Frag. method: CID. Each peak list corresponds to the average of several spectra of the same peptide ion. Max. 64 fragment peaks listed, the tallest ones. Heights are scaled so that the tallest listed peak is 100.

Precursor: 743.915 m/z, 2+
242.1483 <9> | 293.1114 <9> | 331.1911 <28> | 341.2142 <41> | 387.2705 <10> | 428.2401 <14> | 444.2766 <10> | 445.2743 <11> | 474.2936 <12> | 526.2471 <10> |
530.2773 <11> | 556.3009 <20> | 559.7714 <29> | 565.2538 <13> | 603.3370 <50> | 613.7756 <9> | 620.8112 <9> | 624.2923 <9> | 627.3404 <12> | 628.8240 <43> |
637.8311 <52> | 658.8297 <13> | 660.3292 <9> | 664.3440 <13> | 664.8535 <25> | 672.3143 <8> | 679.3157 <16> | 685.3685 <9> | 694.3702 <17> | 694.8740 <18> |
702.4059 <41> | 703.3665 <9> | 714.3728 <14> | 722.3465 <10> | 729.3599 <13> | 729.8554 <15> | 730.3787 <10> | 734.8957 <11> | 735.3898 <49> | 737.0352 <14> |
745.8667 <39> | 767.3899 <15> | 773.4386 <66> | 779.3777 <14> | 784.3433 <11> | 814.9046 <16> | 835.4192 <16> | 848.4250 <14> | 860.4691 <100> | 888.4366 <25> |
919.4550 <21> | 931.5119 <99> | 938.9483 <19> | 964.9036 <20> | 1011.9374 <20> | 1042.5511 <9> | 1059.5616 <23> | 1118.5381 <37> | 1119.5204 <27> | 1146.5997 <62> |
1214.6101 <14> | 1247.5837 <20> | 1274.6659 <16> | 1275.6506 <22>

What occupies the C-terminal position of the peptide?
Arginine, symbol R.

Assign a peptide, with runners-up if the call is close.
VLQSQASAVESLVR (very high)

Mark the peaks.
242.1483 int(LQ); 341.2142 b3; 387.2705 y3; 428.2401 b4; 474.2936 y4; 530.2773 y10 2+; 556.3009 b5; 603.3370 y5; 627.3404 b6; 628.8240 y12-H2O 2+; 637.8311 y12 2+; 685.3685 y6-NH3; 694.3702 y13 2+; 694.8740 y13 2+ iso1; 702.4059 y6; 714.3728 b7; 734.8957 p-H2O 2+; 735.3898 p-NH3 2+; 767.3899 b8-H2O; 773.4386 y7; 860.4691 y8; 931.5119 y9; 1042.5511 y10-NH3; 1059.5616 y10; 1146.5997 y11; 1274.6659 y12; 1275.6506 y12 iso1

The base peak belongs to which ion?
m/z 860.4691 is due to y8, that is, the last 8 residues (SAVESLVR), charge 1+.